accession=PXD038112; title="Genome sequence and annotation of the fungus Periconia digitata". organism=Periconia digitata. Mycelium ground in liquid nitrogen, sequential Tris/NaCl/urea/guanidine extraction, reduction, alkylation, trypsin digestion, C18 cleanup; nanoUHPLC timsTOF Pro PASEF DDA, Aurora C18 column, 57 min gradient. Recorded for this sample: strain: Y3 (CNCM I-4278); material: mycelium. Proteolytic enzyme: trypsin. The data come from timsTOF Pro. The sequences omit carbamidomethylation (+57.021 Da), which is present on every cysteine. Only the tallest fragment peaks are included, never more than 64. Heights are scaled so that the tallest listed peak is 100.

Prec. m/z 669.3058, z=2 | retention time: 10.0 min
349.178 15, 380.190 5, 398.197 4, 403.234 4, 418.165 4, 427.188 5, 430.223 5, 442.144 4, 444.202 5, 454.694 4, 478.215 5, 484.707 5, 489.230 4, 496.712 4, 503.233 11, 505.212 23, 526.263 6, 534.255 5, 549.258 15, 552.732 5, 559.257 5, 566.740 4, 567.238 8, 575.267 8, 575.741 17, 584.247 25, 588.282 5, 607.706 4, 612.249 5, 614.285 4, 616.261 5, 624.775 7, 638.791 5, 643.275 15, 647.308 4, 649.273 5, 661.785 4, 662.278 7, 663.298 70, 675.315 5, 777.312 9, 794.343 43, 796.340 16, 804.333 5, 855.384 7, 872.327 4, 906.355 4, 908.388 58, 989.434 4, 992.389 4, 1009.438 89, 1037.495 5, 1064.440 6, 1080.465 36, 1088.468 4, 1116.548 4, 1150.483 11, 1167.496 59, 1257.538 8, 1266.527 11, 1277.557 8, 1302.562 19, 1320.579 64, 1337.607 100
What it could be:
#1 AVSATNMNAESSR (confidence 99%)
Intensity explained: 67% | Bonds covered: 9 of 12 | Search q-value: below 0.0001 | Protein: Kinesin-like protein (PDIGIT_LOCUS3882, A0A9W4U9I1) | Protein positions: 194-206 | Taxon: Periconia digitata | Precursor neutral mass: 1336.597 Da | Order not shown by the fragments: A1-V2, S11-R13
Interpreted peaks:
  349.178 y(3)
  430.223 b(5)
  454.694 y(8)++
  478.215 y(4)
  496.712 y(9)-NH3++
  505.212 y(9)++
  526.263 b(6)-H2O
  549.258 y(5)
  575.741 y(11)-NH3++
  584.247 y(11)++
  624.775 y(12)-H2O++
  647.308 a(7)
  663.298 y(6)
  675.315 b(7)
  777.312 y(7)-NH3
  794.343 y(7)
  908.388 y(8)
  989.434 b(10)
  992.389 y(9)-NH3
  1009.438 y(9)
  1080.465 y(10)
  1150.483 y(11)-NH3
  1167.496 y(11)
  1337.607 precursor